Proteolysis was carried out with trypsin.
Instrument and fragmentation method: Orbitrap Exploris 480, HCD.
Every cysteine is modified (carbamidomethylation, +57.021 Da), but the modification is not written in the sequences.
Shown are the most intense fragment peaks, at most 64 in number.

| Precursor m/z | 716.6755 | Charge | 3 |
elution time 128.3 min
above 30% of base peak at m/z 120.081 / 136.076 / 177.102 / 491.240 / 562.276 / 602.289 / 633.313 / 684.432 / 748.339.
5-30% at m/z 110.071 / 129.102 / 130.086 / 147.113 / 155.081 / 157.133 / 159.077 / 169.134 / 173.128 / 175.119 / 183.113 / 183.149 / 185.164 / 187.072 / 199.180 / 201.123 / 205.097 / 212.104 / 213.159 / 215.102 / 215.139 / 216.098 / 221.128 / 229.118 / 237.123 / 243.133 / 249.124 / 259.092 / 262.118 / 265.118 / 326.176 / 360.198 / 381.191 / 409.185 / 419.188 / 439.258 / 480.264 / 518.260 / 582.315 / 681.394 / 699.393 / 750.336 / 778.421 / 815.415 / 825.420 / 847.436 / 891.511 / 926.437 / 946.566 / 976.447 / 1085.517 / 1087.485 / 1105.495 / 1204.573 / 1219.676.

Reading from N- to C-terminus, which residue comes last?
R, arginine.

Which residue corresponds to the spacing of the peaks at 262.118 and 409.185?
Gap: 147.067 | Match: phenylalanine (F) | Residue mass: 147.068

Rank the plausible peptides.
GFGFVTYATVEEVDAAMNAR (99%)

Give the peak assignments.
748.339 y7; 120.081 Imm-F; 633.313 y6; 562.276 y5; 491.240 y4; 136.076 Imm-Y; 177.102 a2; 175.119 y1; 201.123 VT internal; 1105.495 y10; 976.447 y9; 205.097 b2; 360.198 y3; 262.118 b3; 173.128 VT-CO internal; 381.191 a4; 187.072 DA internal; 259.092 EE internal; 229.118 VE internal; 409.185 b4; 1087.485 y10-H2O; 265.118 TY internal; 159.077 DA-CO internal; 183.113 VT-H2O internal; 926.437 b9-H2O; 237.123 TY-CO internal; 215.102 VD internal

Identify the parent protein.
Heterogeneous nuclear ribonucleoprotein A1 (Hnrnpa1, P49312), residues 56 to 75.

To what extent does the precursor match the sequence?
The calculated value is m/z 716.6737, and the resulting error is +2.5 ppm.

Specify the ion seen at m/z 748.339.
mz=748.339; ion=y7; description=the last 7 residues (DAAMNAR), charge 1+